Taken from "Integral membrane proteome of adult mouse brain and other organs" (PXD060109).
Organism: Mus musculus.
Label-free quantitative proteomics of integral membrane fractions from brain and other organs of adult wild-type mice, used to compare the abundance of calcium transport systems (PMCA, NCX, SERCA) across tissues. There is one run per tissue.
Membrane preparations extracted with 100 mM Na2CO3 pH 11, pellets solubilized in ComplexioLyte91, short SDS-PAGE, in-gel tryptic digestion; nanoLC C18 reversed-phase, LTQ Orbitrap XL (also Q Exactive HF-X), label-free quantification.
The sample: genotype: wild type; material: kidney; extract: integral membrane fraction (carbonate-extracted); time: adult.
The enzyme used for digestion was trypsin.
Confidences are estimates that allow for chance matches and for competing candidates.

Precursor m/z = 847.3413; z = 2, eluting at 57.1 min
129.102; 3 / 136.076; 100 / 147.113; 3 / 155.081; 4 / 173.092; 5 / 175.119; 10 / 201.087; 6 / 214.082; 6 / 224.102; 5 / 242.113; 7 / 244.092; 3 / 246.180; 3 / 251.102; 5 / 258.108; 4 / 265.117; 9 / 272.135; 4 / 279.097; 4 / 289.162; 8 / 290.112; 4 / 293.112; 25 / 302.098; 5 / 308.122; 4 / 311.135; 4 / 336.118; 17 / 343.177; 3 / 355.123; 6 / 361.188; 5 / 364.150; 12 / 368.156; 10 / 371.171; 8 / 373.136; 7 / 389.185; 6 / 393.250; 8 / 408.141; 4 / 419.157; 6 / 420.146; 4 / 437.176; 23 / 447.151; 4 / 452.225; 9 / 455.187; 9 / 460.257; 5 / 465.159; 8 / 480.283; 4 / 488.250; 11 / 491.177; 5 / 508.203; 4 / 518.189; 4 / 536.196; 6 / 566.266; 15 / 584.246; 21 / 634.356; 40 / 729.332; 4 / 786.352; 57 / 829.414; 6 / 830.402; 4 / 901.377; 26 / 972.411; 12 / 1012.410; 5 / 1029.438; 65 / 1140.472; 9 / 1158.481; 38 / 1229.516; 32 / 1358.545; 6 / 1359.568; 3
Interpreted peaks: 136.08 is imm Y | 1029.44 is y9 | 786.35 is y6 | 1158.48 is y10 | 1229.52 is y11 | 901.38 is y7 | 293.11 is internal YE | 336.12 is b3 | 566.27 is y4 | 972.41 is y8 | 364.15 is internal YEA | 175.12 is y1 | 1140.47 is y10-H2O | 265.12 is internal YE-CO | 452.23 is y3 | 465.16 is b4 | 289.16 is y2 | 373.14 is internal EGAD | 536.20 is b5 | 201.09 is internal EA | 1358.55 is y12 | 1012.41 is y9-NH3 | 173.09 is internal EA-CO | 251.10 is internal DY-CO | 518.19 is b5-H2O | 279.10 is internal DY | 258.11 is internal AEG | 308.12 is a3 | 447.15 is b4-H2O | 729.33 is y5 | 408.14 is internal DYE | 272.14 is y2-NH3 | 508.20 is a5 | 244.09 is internal GAD
Peptide: GDYEAEGADGYNYNR
Chance of being right: 0.99
Next best: none close
PTMs: none; Formula: C71H96N20O29; Monoisotopic mass: 1692.6652 Da; Precursor mass error: +1.7 ppm; Cleavages seen: 12 of 14; From protein: Angiotensin-converting enzyme 2 (Ace2, Q8R0I0); Location: 205-219; Species: Mus musculus; Observed mass: 1692.668 Da; Order not fixed by the main ion series: G1-Y3